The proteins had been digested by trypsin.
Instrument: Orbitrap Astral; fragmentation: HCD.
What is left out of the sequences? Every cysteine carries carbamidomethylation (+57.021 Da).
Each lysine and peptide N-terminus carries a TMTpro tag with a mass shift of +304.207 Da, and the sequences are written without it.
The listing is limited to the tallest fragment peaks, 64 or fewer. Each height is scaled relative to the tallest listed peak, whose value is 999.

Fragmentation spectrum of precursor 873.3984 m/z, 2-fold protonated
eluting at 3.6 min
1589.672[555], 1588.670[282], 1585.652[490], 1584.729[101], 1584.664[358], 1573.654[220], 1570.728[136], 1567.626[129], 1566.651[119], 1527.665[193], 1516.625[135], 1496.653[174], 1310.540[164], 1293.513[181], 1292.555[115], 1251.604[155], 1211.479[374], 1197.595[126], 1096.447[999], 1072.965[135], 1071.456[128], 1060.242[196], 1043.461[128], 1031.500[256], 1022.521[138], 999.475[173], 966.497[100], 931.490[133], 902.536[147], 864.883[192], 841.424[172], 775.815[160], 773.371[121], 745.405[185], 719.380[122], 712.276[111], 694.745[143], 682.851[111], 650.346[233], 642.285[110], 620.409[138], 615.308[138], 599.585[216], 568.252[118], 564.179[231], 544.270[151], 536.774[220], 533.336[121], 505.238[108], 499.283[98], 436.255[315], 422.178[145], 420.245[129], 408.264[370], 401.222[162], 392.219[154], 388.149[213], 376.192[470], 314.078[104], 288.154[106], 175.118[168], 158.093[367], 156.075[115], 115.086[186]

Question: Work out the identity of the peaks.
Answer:
y_1: 175.118
y_4: 376.192
y_5: 505.238
y_10: 1096.447
y_11: 1211.479
y_12: 1310.540
b_1: 436.255
b_3: 650.346
b_6: 1071.456
y_1-17: 158.093
y_12-17: 1293.513
b_11-18: 1496.653
a_1: 408.264
a_6: 1043.461
p-17(2+): 864.883

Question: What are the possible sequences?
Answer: MVDCTCLGEGSGR
How sure: 99%